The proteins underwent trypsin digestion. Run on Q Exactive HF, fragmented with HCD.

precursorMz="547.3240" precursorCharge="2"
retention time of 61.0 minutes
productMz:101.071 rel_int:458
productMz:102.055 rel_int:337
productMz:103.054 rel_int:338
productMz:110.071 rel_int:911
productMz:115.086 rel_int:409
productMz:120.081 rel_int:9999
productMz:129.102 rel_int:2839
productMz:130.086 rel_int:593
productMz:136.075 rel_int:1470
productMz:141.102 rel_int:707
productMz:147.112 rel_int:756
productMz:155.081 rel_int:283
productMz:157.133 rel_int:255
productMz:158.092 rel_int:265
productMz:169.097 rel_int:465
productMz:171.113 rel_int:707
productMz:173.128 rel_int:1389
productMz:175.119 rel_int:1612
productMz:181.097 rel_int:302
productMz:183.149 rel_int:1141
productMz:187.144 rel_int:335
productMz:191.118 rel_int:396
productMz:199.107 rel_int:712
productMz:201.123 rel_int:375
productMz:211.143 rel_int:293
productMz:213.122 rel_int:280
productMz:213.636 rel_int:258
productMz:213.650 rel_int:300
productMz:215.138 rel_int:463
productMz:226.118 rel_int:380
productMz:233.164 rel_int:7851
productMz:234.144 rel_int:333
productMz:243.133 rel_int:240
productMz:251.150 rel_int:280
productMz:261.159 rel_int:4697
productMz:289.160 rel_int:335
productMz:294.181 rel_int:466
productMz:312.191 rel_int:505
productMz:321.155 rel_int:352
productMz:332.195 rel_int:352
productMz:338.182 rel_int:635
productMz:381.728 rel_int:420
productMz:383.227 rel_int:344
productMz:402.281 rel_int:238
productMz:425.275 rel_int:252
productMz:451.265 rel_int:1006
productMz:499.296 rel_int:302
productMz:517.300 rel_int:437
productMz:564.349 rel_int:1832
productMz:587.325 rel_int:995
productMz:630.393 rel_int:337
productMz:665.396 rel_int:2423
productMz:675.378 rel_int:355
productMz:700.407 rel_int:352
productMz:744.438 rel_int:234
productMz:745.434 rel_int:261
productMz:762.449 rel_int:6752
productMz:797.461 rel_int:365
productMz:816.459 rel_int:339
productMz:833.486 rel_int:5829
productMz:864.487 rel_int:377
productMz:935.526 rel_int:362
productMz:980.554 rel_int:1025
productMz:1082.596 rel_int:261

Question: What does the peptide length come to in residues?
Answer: Peptide length = 9 residues.

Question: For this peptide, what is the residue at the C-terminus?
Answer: Arginine, written R.

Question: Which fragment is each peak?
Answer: immonium F 120.081, immonium Y 136.075, internal AP-CO 141.102, y1-NH3 158.092, internal AP 169.097, internal PT-CO 171.113, y1 175.119, internal PT-H2O 181.097, internal TL-CO 187.144, internal PT 199.107, internal TL 215.138, a2 233.164, b2 261.159, internal PTL-H2O 294.181, internal PTL 312.191, y2-NH3 321.155, b3 332.195, y2 338.182, y6 2+ 381.728, internal APTL 383.227, internal PTLI 425.275, y3 451.265, y4 564.349, y5 665.396, y6-H2O 744.438, y6 762.449, y7-NH3 816.459, y7 833.486, y8 980.554

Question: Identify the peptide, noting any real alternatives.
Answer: LFAPTLIYR (firm, 99%)

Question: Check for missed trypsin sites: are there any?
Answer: None.

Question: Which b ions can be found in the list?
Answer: b2 and b3.